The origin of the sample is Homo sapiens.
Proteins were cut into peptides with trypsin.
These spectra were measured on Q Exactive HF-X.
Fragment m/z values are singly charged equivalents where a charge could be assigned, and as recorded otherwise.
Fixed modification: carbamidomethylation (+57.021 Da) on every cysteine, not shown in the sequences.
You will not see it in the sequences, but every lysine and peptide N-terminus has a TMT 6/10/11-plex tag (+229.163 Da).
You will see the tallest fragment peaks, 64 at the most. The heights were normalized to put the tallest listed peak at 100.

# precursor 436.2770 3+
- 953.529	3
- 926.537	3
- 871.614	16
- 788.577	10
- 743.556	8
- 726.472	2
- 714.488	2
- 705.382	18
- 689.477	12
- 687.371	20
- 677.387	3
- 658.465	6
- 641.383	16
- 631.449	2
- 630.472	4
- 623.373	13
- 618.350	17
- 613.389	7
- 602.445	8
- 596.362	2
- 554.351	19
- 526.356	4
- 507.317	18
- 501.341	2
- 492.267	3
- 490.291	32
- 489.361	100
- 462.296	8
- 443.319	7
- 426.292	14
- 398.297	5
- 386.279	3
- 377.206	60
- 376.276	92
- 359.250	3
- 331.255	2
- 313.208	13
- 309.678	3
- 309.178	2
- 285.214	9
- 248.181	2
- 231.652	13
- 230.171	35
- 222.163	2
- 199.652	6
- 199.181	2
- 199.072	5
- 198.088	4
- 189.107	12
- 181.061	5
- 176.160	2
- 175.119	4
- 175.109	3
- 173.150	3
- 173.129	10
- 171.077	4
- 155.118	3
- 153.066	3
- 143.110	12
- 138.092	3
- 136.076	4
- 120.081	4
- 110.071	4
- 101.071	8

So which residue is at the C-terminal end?
That is lysine (K).

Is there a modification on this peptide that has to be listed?
Yes. On the peptide: oxidation on M1.

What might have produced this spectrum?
{"M[+15.9949]LQSLLK": "probable", "M[+15.9949]LQSIIK": "unlikely"}

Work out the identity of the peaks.
y2 at 489.361, y1 at 376.276, b1 at 377.206, cleaved tag at 230.171, b2 at 490.291, b4-H2O at 687.371, b3-CH4SO at 554.351, b4 at 705.382, b3 at 618.350, b4-CH4SO at 641.383, b2-CH4SO at 426.292, y4 at 689.477, imm(Q) at 101.071, a2 at 462.296, y3 at 602.445, a4 at 677.387, y1-NH3 at 359.250

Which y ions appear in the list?
y1, y2, y3 and y4.

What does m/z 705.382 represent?
It is b4 at m/z 705.382: the first 4 residues (MLQS), charge 1+.

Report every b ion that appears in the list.
b1, b2, b3 and b4.

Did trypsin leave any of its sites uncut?
No site was missed.